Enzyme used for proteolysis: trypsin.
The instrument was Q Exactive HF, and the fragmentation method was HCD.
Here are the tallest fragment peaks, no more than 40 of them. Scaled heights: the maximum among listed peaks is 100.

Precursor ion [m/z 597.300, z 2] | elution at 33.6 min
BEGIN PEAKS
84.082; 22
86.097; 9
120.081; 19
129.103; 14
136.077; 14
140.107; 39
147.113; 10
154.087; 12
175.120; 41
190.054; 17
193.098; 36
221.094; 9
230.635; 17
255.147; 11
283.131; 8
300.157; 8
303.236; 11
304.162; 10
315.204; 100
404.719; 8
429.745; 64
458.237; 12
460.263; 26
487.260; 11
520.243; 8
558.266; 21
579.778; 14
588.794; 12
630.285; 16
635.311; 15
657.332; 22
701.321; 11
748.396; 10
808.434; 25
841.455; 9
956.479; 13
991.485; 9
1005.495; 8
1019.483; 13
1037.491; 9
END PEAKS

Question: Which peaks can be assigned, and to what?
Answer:
  136.077 Imm-Y
  175.120 y1
  193.098 a2
  221.094 b2
  300.157 int(DK[+56.0262])
  304.162 y2
  429.745 y6++
  460.263 y3
  487.260 y7++
  520.243 b4
  558.266 y4-NH3
  657.332 y5-NH3
  841.455 y6-NH3
  956.479 y7-NH3
  991.485 a8
  1019.483 b8

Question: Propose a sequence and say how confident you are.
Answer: GYDK[+56.0262]VDRER (highly likely)

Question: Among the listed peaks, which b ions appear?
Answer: b2, b4 and b8.

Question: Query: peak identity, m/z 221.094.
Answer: The signal at m/z 221.094 is annotated b2: the first 2 residues (GY), charge 1+.

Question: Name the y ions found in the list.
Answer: y1, y2, y3, y6 and y7.